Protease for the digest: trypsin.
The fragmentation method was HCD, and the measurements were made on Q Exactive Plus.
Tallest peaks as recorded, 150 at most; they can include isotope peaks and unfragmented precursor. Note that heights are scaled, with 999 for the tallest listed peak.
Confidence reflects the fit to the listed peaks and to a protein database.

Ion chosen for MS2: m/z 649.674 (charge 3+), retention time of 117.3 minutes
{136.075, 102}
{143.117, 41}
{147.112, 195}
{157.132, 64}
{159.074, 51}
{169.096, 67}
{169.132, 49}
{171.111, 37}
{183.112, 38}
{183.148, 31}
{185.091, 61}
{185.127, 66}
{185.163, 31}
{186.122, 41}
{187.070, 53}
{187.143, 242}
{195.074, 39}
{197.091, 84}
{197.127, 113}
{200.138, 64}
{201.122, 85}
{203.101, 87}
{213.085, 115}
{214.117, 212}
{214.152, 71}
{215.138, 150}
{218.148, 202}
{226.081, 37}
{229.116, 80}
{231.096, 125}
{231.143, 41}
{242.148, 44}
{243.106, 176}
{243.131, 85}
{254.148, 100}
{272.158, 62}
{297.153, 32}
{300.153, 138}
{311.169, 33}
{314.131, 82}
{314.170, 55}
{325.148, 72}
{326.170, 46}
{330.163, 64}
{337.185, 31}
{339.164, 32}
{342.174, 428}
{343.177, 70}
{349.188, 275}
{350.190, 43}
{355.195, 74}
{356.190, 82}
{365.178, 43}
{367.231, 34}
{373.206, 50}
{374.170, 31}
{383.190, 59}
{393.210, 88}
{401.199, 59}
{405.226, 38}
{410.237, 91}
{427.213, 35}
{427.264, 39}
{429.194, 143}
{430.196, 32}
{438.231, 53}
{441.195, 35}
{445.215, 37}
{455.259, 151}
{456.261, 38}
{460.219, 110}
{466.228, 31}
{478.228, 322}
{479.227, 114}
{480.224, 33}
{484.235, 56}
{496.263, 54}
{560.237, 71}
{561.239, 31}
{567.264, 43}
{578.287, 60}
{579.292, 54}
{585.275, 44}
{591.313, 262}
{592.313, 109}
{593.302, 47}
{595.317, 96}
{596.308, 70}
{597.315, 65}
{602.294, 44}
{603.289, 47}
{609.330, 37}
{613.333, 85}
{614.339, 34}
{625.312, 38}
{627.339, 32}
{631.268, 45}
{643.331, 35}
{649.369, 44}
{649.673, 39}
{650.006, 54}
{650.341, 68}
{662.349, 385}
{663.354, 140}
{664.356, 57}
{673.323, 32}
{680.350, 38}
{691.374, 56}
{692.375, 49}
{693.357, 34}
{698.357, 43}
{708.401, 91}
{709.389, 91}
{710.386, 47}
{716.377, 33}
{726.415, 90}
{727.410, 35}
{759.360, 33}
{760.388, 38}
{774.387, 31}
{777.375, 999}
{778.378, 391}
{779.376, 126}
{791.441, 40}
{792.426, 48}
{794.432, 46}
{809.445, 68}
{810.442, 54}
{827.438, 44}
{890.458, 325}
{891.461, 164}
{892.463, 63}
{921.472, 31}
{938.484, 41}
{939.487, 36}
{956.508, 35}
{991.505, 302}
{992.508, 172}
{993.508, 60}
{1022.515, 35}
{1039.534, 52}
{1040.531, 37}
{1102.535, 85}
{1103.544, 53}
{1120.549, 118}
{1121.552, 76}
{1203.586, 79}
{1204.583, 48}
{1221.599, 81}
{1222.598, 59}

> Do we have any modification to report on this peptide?
No, none to report.

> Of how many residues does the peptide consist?
18 residues in total.

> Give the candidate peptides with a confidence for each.
VNQIGTLTETLDAIEMAK (99%)

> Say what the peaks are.
143.117 [internal-IG-28], 147.112 [y1], 157.132 [internal-AI-28], 159.074 [internal-GT], 171.111 [internal-IG], 185.127 [internal-AI], 186.122 [a2], 187.070 [internal-DA], 187.143 [internal-TL-28], 197.091 [b2-17], 197.127 [internal-TL-18], 200.138 [y2-18], 201.122 [y2-17], 203.101 [internal-TE-28], 213.085 [internal-TE-18], 214.117 [b2], 214.152 [internal-QI-28], 215.138 [internal-TL], 218.148 [y2], 229.116 [internal-LD], 231.096 [internal-TE], 242.148 [internal-QI], 243.106 [internal-NQ], 243.131 [internal-IE], 254.148 [internal-IGT-18], 272.158 [internal-IGT], 300.153 [internal-LDA], 314.170 [internal-AIE], 325.148 [b3-17], 330.163 [internal-TLD], 342.174 [b3], 343.177 [b3 isotope], 349.188 [y3], 350.190 [y3 isotope], 356.190 [internal-NQI], 373.206 [internal-GTLT], 374.170 [internal-IEM], 401.199 [internal-TLDA], 427.264 [a4], 429.194 [internal-DAIE], 430.196 [internal-DAIE isotope], 438.231 [b4-17], 455.259 [b4], 456.261 [b4 isotope], 460.219 [y4-18], 478.228 [y4], 479.227 [y4 isotope], 591.313 [y5], 592.313 [y5 isotope], 595.317 [b6-18], 602.294 [y11-18^2], 649.673 [precursor^3], 650.006 [precursor^3 isotope], 650.341 [precursor^3 2nd isotope], 662.349 [y6], 663.354 [y6 isotope], 664.356 [y6 2nd isotope], 708.401 [b7-18], 709.389 [b7-17], 710.386 [b7-17 isotope], 726.415 [b7], 759.360 [y7-18], 777.375 [y7], 778.378 [y7 isotope], 779.376 [y7 2nd isotope], 809.445 [b8-18], 810.442 [b8-18 isotope], 890.458 [y8], 891.461 [y8 isotope], 892.463 [y8 2nd isotope], 938.484 [b9-18], 939.487 [b9-18 isotope], 991.505 [y9], 992.508 [y9 isotope], 993.508 [y9 2nd isotope], 1039.534 [b10-18], 1040.531 [b10-18 isotope], 1102.535 [y10-18], 1103.544 [y10-18 isotope], 1120.549 [y10], 1121.552 [y10 isotope], 1203.586 [y11-18], 1204.583 [y11-18 isotope], 1221.599 [y11], 1222.598 [y11 isotope]